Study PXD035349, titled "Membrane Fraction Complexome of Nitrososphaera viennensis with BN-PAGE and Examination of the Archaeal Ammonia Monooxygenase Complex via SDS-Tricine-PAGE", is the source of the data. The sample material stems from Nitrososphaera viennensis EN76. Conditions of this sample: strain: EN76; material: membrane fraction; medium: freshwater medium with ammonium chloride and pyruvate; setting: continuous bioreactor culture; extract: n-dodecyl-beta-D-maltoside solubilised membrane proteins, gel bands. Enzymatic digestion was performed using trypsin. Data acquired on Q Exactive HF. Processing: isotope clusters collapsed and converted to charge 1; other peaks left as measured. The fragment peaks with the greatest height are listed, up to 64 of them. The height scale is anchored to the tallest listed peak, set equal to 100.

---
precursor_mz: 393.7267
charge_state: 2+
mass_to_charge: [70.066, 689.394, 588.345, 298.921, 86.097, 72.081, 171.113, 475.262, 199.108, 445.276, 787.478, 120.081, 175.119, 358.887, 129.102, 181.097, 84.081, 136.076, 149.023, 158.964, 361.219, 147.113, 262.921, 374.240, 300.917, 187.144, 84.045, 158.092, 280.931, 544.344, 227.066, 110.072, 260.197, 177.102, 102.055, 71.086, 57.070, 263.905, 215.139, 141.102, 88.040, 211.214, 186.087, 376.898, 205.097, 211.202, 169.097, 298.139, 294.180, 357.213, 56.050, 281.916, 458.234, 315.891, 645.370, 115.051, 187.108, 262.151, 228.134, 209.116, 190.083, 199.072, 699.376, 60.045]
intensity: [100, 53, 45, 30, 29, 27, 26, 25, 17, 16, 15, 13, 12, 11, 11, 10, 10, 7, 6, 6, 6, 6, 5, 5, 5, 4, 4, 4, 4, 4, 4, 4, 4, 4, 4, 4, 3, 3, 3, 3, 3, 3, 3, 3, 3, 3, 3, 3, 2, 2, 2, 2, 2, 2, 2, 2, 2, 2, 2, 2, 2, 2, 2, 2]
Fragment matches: y1 +R at 175.119 | y2 +S at 262.151 | y3 +V at 361.219 | y4 +N at 475.262 | y5 +I at 588.345 | y6 +T at 689.394 | b2 +PT at 199.108 | y1-NH3 at 158.092 | y4-NH3 at 458.234 | b2-H2O at 181.097 | b3-H2O at 294.180 | a2 at 171.113 | int(VS-H2O) at 169.097 | int(VS) at 187.108 | int(TI-CO) at 187.144 | int(TI) at 215.139 | int(IN) at 228.134 | imm S at 60.045 | imm P at 70.066 | imm V at 72.081 | imm L/I at 86.097
Matches: {"PTINVSR": 0.99}
Mods: none | Theoretical neutral mass: 785.4396 Da | Precursor error: -0.9 ppm | Explained intensity: 62% | Bonds covered: 6 of 6 | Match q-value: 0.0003 | Protein: Putative polyketide cyclase/dehydrase (NVIE_011330, A0A060HFH4) | Observed mass: 785.439 Da | Residues whose order the peaks leave open: none